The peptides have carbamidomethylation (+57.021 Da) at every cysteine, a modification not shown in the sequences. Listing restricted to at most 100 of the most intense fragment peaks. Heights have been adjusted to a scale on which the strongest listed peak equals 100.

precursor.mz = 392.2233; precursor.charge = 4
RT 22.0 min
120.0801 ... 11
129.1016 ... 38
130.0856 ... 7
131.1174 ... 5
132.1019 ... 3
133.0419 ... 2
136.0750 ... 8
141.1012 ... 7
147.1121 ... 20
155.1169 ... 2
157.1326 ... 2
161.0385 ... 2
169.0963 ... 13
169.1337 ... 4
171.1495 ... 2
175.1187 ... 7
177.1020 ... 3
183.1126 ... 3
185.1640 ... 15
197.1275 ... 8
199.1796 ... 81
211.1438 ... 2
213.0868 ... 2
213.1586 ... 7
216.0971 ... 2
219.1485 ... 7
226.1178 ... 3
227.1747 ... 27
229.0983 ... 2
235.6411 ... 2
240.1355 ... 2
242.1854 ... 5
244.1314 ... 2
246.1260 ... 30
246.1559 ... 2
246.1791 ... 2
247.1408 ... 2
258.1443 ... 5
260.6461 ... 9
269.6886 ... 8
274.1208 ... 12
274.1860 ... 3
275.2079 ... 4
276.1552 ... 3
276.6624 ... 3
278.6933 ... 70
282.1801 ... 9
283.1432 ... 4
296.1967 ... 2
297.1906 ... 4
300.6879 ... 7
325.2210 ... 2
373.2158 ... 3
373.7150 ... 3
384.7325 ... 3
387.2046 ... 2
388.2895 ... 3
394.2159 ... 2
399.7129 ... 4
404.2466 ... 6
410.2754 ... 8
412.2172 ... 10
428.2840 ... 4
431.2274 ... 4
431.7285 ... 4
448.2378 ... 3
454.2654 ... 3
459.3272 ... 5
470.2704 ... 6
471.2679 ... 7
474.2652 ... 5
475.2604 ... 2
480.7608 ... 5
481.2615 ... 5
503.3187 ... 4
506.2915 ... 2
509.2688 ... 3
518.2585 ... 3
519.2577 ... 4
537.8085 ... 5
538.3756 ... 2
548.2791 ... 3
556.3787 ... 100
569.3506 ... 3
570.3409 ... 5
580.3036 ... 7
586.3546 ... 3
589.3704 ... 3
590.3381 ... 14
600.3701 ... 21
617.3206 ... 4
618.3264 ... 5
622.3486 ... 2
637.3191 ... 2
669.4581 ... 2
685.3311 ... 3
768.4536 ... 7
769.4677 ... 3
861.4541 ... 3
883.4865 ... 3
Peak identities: [(147.1121, "y1 +K"), (276.1552, "y2 +E"), (404.2466, "y3 +K"), (503.3187, "y4 +V"), (600.3701, "y5 +P"), (300.6879, "y5^2"), (768.4536, "y7 +PA"), (384.7325, "y7^2"), (883.4865, "y8 +D"), (506.2915, "y9^2 +K"), (590.3381, "y11^2 +PA"), (274.1208, "b2 +IC"), (387.2046, "b3 +L"), (399.7129, "b7^2"), (448.2378, "b8^2 +P"), (129.1016, "y1-H2O"), (130.0856, "y1-NH3"), (258.1443, "y2-H2O"), (246.1260, "a2"), (133.0419, "immonium C(cam)")]
Sequences that fit: {"ICLPAKDPAPVKEK": "99%"}
PTMs: only the fixed ones
Mass error: -0.4 ppm
Matched intensity: 24%
Bonds covered: 11 of 13
Protein: Eukaryotic translation initiation factor 4E-3 (ife-3, O61955)
Location: 213-226
Species: Caenorhabditis elegans
Residues the ladder does not order: I1-C2, P4-A5

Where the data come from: The sample originates from Caenorhabditis elegans. The sample: material: embryos; treatment: heat stress (26 °C); extract: GFP-Trap immunoprecipitation. The proteins underwent trypsin digestion. Instrument: Orbitrap Exploris 480; fragmentation: HCD.